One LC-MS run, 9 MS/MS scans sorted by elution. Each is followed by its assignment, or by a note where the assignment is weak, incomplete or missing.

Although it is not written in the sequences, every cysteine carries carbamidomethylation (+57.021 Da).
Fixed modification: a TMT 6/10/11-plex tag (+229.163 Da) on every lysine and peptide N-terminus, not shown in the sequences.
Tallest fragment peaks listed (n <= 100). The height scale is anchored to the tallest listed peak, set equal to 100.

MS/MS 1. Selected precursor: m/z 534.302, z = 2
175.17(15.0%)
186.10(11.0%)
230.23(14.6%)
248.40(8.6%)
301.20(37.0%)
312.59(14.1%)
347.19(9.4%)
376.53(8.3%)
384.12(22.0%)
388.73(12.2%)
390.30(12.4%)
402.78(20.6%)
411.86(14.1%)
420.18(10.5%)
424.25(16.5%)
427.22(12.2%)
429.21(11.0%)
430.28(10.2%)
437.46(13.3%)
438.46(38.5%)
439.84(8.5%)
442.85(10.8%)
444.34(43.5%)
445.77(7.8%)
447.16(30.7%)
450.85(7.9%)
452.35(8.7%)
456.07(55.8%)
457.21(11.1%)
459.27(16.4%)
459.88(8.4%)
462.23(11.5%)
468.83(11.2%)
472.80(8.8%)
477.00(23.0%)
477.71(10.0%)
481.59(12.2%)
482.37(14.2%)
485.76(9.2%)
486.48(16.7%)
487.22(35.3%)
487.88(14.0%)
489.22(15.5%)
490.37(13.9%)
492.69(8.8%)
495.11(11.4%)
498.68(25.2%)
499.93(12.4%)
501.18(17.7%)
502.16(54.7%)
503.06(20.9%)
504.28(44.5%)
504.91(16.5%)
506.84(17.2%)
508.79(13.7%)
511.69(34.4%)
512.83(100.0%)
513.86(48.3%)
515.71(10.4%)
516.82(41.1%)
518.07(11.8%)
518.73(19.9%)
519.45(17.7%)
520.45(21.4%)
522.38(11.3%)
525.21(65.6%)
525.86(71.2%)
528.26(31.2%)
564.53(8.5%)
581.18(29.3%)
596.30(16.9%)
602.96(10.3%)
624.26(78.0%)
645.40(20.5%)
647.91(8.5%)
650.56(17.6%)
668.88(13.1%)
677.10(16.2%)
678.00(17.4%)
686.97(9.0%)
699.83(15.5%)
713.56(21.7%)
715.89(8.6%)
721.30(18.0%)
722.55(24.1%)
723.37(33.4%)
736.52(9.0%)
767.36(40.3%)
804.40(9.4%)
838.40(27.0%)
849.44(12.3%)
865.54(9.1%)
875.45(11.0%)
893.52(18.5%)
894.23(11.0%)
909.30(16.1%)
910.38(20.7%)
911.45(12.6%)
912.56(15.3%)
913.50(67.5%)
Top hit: AWHPTAR
Posterior probability: 0.98
Calculated mass: 1066.5875 Da
Labelled peaks: 175.17: y(1), 347.19: y(3), 444.34: y(4), 581.18: y(5), 767.36: y(6), 301.20: b(1), 487.22: b(2), 624.26: b(3), 721.30: b(4), 893.52: b(6), 447.16: b(6)++, 427.22: y(4)-NH3, 804.40: b(5)-H2O, 875.45: b(6)-H2O, 459.27: a(2), 596.30: a(3), 525.21: precursor-H2O++

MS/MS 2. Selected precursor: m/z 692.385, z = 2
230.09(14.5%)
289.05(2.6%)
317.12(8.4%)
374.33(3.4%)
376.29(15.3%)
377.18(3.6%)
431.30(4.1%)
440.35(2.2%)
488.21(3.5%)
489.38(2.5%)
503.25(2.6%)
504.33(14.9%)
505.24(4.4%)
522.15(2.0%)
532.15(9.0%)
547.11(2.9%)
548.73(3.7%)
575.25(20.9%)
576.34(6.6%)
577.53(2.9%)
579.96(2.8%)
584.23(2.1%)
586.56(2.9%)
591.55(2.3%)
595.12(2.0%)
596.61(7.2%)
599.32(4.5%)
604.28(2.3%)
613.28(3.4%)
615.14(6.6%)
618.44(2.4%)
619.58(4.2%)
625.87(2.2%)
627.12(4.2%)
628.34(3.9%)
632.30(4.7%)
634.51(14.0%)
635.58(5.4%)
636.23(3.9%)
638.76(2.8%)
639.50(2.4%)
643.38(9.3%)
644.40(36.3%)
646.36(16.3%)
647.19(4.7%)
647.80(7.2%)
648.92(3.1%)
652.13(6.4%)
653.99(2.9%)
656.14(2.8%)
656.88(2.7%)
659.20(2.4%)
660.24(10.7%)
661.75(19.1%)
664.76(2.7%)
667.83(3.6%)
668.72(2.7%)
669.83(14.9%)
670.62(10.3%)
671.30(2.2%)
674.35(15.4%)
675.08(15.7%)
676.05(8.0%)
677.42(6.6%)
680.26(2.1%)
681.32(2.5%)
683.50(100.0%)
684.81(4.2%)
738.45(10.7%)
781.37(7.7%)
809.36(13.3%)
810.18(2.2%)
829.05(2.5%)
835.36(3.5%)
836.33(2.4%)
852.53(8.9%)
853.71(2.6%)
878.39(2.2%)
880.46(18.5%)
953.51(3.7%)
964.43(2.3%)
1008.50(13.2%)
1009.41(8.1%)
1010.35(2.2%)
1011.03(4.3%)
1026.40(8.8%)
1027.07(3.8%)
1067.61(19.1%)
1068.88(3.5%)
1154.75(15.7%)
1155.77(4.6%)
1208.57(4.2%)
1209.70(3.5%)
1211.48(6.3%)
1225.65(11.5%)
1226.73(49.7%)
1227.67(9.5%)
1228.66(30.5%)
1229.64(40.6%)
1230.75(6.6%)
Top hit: SGGTNYAQK
Posterior probability: 0.99
Calculated mass: 1382.7560 Da
Labelled peaks: 376.29: y(1), 504.33: y(2), 575.25: y(3), 738.45: y(4), 852.53: y(5), 953.51: y(6), 1067.61: y(8), 317.12: b(1), 374.33: b(2), 431.30: b(3), 646.36: b(5), 809.36: b(6), 880.46: b(7), 1008.50: b(8), 781.37: a(6), 683.50: precursor-H2O++, 377.18: y(1) M+1, 505.24: y(2) M+1, 576.34: y(3) M+1, 647.19: b(5) M+1, 810.18: b(6) M+1, 853.71: y(5) M+1, 1009.41: b(8) M+1

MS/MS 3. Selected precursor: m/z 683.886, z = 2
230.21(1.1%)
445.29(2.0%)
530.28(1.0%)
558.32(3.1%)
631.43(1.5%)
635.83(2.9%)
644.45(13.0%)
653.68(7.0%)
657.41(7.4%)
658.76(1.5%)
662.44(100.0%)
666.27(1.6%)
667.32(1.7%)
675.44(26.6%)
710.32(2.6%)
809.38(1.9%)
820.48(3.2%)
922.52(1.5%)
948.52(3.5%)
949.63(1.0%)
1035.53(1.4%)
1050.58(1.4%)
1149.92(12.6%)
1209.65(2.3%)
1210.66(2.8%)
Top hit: SQLVYQSR[+0.9840]R
Posterior probability: 0.75
Next best: SQLVYQ[+0.9840]SRR, 0.10
The site of the modification is ambiguous.
Labelled peaks for the first candidate: 710.32: y(5), 445.29: b(2), 558.32: b(3), 657.41: b(4), 820.48: b(5), 948.52: b(6), 1035.53: b(7), 949.63: b(6) M+1

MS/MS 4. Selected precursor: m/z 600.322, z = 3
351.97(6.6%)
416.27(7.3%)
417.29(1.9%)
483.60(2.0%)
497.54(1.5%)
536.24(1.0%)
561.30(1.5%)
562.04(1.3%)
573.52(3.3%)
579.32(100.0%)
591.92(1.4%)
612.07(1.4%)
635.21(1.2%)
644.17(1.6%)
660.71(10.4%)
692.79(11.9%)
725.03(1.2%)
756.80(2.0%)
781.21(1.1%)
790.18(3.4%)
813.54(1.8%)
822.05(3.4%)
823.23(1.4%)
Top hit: KDSGFQM[+15.9949]N[+0.9840]QLR
Posterior probability: 0.50
Next best: KDSGFQM[+15.9949]NQ[+0.9840]LR, 0.05
The site of the modification is ambiguous.
Labelled peaks for the first candidate: 416.27: y(3), 351.97: b(2)++, 692.79: b(8)++, 756.80: b(9)++, 417.29: y(3) M+1

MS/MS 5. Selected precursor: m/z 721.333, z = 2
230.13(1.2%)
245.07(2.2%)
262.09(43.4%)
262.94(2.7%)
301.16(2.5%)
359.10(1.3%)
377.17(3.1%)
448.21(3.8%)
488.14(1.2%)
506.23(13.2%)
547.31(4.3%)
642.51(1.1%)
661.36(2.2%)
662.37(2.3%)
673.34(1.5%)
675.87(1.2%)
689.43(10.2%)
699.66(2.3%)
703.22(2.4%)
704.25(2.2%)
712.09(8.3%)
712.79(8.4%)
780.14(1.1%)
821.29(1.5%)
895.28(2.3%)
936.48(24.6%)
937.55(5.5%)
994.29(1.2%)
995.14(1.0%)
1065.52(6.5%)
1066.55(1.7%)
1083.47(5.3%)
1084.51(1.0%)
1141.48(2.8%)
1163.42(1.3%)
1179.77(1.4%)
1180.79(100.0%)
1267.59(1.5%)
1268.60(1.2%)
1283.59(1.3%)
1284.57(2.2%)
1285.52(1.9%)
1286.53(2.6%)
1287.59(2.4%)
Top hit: AFVNCDEN[+0.9840]SR
Posterior probability: 0.99
Calculated mass: 1440.6506 Da
Labelled peaks: 262.09: y(2), 377.17: y(3), 506.23: y(4), 895.28: y(7), 1141.48: y(9), 301.16: b(1), 448.21: b(2), 547.31: b(3), 661.36: b(4), 936.48: b(6), 1065.52: b(7), 245.07: y(2)-NH3, 1163.42: b(8)-NH3, 712.09: precursor-H2O++, 937.55: b(6) M+1, 1066.55: b(7) M+1

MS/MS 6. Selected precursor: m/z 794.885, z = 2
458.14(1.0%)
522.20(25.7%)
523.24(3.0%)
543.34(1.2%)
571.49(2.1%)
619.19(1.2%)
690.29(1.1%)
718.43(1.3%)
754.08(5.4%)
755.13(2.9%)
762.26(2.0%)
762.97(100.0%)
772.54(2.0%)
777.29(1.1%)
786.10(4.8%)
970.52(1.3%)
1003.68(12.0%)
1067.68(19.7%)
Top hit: NNIFM[+15.9949]SN[+0.9840]SYPR
Posterior probability: 0.65
Labelled peaks: 522.20: y(4), 571.49: b(3), 718.43: b(4), 1067.68: b(7), 543.34: a(3), 786.10: precursor-H2O++, 523.24: y(4) M+1

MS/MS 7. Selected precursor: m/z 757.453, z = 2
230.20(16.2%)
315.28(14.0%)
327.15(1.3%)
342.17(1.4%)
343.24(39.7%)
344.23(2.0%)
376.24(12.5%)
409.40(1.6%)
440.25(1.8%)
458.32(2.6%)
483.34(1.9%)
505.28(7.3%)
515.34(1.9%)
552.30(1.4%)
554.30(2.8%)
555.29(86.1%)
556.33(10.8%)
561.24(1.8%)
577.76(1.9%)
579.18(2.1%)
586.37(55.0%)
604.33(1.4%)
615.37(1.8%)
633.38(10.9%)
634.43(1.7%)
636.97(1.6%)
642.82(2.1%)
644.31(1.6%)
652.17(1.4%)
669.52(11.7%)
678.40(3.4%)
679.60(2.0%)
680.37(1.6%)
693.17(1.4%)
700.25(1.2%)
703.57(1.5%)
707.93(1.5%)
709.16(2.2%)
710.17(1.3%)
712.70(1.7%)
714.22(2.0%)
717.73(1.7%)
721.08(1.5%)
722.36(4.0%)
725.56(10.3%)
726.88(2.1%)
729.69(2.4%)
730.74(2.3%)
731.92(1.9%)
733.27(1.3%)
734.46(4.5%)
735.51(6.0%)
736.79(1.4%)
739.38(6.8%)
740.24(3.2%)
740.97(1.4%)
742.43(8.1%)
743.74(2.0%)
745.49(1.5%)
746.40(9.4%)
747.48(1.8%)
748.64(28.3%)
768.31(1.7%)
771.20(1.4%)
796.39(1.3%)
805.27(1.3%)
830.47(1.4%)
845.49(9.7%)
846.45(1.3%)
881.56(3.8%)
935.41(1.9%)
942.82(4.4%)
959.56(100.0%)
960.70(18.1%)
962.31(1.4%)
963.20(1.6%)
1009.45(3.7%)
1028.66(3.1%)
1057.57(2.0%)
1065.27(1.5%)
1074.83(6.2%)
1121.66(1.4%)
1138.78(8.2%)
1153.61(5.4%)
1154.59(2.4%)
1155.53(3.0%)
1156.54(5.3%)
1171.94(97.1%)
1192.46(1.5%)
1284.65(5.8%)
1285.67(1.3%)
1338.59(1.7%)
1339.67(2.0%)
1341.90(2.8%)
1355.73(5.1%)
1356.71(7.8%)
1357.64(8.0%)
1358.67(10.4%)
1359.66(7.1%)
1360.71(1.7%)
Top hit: LPN[+0.9840]NVLQEK
Posterior probability: 0.75
Next best: LPNN[+0.9840]VLQEK, 0.25
The site of the modification is ambiguous.
Labelled peaks for the first candidate: 376.24: y(1), 505.28: y(2), 633.38: y(3), 746.40: y(4), 845.49: y(5), 959.56: y(6), 586.37: y(8)++, 343.24: b(1), 555.29: b(3), 669.52: b(4), 881.56: b(6), 1009.45: b(7), 1138.78: b(8), 1153.61: y(8)-H2O, 315.28: a(1), 748.64: precursor-H2O++, 556.33: b(3) M+1, 634.43: y(3) M+1, 747.48: y(4) M+1, 846.45: y(5) M+1, 960.70: y(6) M+1

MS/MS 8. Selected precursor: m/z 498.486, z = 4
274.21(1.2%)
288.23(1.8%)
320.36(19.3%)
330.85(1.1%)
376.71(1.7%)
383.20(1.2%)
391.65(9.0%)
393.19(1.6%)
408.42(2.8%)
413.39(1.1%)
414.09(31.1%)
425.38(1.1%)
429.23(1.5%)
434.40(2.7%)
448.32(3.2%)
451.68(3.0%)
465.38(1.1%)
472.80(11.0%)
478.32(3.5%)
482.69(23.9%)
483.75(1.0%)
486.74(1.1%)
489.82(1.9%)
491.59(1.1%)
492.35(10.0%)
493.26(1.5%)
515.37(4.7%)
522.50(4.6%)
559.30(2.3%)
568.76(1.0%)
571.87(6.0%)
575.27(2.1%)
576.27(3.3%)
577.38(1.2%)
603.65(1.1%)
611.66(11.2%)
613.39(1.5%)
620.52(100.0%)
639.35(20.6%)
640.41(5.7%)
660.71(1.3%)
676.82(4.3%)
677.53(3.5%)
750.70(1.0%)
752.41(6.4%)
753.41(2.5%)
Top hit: YVM[+15.9949]LPVADQDQCIR plus a calcium ion in place of two protons (+37.947 Da), site not determined
Posterior probability: 0.90
Labelled peaks: 448.32: y(3), 576.27: y(4), 522.50: y(8)++, 571.87: y(9)++, 620.52: y(10)++, 676.82: y(11)++, 492.35: b(2), 639.35: b(3), 320.36: b(3)++, 752.41: b(4), 559.30: y(4)-NH3, 611.66: y(10)-NH3++ or y(10)-H2O++, 493.26: b(2) M+1, 577.38: y(4) M+1, 640.41: b(3) M+1, 753.41: b(4) M+1

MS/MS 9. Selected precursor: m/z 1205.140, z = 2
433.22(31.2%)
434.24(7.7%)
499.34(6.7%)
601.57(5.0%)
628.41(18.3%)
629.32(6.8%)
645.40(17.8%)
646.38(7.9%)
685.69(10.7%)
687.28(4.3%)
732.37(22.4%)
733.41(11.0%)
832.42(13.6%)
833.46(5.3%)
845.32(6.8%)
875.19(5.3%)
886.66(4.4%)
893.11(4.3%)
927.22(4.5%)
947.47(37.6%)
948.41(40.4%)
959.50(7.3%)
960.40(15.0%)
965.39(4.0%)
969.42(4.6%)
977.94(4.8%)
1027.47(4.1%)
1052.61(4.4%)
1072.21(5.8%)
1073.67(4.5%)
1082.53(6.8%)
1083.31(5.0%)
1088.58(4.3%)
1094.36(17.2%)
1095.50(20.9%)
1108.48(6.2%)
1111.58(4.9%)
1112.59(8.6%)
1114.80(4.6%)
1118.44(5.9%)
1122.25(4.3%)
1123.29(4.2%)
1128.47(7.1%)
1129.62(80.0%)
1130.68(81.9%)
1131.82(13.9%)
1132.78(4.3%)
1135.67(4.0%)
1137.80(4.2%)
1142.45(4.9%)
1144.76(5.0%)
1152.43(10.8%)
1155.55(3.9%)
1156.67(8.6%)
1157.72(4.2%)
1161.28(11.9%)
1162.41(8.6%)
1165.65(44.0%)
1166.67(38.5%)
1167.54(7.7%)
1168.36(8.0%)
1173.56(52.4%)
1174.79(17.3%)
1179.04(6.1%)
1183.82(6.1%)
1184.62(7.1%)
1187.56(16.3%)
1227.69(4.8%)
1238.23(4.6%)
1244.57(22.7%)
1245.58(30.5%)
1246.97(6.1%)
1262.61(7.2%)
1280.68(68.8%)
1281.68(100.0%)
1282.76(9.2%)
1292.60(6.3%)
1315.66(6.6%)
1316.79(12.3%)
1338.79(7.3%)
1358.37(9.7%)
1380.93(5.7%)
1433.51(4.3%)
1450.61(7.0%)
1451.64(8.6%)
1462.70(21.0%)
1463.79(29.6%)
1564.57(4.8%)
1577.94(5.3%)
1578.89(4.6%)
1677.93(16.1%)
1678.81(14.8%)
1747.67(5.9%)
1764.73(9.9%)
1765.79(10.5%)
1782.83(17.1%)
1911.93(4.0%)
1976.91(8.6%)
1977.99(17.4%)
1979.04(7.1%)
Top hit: VVAEGFDFAN[+0.9840]GINISPDGK
Posterior probability: 0.99
Calculated mass: 2408.2629 Da
Labelled peaks: 433.22: y(2), 645.40: y(4), 732.37: y(5), 845.32: y(6), 959.50: y(7), 1129.62: y(9), 1244.57: y(10), 1315.66: y(11), 1462.70: y(12), 1577.94: y(13), 499.34: b(3), 628.41: b(4), 832.42: b(6), 947.47: b(7), 1094.36: b(8), 1165.65: b(9), 1280.68: b(10), 1450.61: b(12), 1564.57: b(13), 1677.93: b(14), 1764.73: b(15), 1976.91: b(17), 1111.58: y(9)-H2O, 1112.59: y(9)-NH3, 1227.69: y(10)-NH3, 1262.61: b(10)-H2O, 434.24: y(2) M+1, 629.32: b(4) M+1, 646.38: y(4) M+1, 733.41: y(5) M+1, 833.46: b(6) M+1, 1166.67: b(9) M+1, 1578.89: y(13) M+1, 1678.81: b(14) M+1, 1765.79: b(15) M+1

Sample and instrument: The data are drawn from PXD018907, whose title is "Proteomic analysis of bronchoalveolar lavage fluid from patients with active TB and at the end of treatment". Origin (species): Homo sapiens. Recorded for this sample: material: bronchoalveolar lavage fluid supernatant; mixed groups: active TB pretreatment and end of treatment in one TMT set; extract: albumin and IgG depleted, C18 StageTip fractionated peptides; fraction: fraction 4. Cleavage enzyme: trypsin. Acquisition details: instrument Orbitrap Fusion Lumos, fragmentation CID. Low-resolution MS/MS; allow 0.5 m/z on fragment masses.